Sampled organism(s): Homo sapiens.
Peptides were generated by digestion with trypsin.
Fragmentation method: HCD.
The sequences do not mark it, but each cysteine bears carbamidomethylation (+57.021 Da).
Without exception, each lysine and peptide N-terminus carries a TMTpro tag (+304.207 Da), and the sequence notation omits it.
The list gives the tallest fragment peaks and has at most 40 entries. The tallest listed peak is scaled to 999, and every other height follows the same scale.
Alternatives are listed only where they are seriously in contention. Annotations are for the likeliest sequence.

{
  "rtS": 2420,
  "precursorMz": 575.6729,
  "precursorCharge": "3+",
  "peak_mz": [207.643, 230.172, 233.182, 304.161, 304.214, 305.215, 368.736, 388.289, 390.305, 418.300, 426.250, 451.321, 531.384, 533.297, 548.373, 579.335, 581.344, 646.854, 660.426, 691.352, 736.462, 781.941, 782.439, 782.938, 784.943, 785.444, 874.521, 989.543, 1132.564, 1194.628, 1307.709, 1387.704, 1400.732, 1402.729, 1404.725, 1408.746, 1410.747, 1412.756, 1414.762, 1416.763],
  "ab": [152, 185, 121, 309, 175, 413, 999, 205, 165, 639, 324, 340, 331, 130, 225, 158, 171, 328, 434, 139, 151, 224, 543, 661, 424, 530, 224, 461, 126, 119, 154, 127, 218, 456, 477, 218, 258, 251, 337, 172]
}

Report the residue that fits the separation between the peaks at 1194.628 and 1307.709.
The observed gap, 113.081, agrees with the residue mass of leucine or isoleucine (L/I), 113.084.

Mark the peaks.
y1 = 451.321, y2 2+ = 304.214, y3 = 736.462, y3 2+ = 368.736, y4 2+ = 426.250, y6 2+ = 533.297, y7 = 1194.628, y8 = 1307.709, b1 = 418.300, b2 = 531.384, b3 = 660.426, b5 = 874.521, b6 = 989.543, a1 = 390.305, intact tag = 305.215

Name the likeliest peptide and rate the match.
- LIEVDDERK (near certain)